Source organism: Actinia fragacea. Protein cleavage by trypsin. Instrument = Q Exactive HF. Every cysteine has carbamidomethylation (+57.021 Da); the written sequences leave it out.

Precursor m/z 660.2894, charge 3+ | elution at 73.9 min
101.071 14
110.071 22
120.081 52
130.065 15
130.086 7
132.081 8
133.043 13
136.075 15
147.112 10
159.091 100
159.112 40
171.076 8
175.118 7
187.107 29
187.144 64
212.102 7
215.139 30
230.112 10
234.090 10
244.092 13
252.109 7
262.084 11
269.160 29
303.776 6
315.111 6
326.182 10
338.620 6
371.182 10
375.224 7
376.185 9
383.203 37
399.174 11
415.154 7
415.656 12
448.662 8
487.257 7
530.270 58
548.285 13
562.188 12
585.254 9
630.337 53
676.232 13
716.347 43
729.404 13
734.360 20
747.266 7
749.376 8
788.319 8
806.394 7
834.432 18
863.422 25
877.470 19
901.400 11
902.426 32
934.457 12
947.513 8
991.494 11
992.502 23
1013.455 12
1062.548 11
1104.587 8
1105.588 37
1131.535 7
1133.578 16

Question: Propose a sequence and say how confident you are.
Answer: CTANDNATTQWWFGGHL - 99%

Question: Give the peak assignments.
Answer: 101.071 is imm Q, 110.071 is imm H, 120.081 is imm F, 133.043 is a1, 159.091 is imm W, 212.102 is TQ-H2O internal, 230.112 is TQ internal, 234.090 is a2, 252.109 is GGH internal, 262.084 is b2, 269.160 is y2, 315.111 is b3-H2O, 326.182 is y3, 383.203 is y4, 399.174 is FGGH internal, 415.154 is ANDN internal, 530.270 is y5, 562.188 is b5, 676.232 is b6, 716.347 is y6, 747.266 is b7, 901.400 is y16-NH3²⁺, 902.426 is y7, 1013.455 is y8-NH3, 1131.535 is y9

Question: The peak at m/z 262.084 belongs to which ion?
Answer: The m/z 262.084 peak is b2, meaning the first 2 residues (CT), charge 1+.

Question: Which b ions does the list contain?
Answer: b2, b5, b6 and b7.

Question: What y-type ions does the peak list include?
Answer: y2, y3, y4, y5, y6, y7 and y9.